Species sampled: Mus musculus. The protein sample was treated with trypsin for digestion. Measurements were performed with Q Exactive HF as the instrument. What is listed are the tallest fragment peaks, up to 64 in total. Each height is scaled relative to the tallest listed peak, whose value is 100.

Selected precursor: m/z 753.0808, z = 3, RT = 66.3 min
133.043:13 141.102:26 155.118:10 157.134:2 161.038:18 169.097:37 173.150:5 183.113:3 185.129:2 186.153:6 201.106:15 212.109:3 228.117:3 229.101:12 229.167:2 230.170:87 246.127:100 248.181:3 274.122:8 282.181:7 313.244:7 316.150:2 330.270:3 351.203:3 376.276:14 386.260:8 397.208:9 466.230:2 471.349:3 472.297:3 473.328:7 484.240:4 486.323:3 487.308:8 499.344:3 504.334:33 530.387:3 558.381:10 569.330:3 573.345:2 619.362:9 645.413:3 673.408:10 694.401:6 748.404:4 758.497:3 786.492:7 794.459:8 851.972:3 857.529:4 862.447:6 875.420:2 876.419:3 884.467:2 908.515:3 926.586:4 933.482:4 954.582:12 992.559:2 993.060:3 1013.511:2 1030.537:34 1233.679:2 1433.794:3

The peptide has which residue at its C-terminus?
The residue is lysine (K).

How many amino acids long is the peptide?
Residue count: 16.

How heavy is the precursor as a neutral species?
Subtract 1.00728 from the m/z and multiply the result by 3: 2256.221 Da.

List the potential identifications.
{"C[+57.0215]IPALDSLK[+229.1629]PANEDQK[+229.1629]": "99%"}

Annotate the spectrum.
- 376.28: y1
- 504.33: y2
- 619.36: y3
- 748.40: y4
- 862.45: y5
- 933.48: y6
- 1030.54: y7
- 694.40: y8 2+
- 794.46: y10 2+
- 851.97: y11 2+
- 908.52: y12 2+
- 992.56: y14 2+
- 274.12: b2
- 486.32: y2-H2O
- 487.31: y2-NH3
- 1013.51: y7-NH3
- 133.04: a1
- 246.13: a2
- 141.10: int PA-CO
- 157.13: int AL-CO
- 169.10: int PA
- 185.13: int AL
- 282.18: int IPA
- 316.15: int LDS
- 397.21: int PALD
- 471.35: int LK[+229.1629]
- 484.24: int PALDS
- 558.38: int SLK[+229.1629]
- 673.41: int DSLK[+229.1629]
- 230.17: whole tag
- 993.06: y14 2+ iso1

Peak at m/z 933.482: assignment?
The peak at m/z 933.482 comes from y6, that is, the last 6 residues (ANEDQK), charge 1+.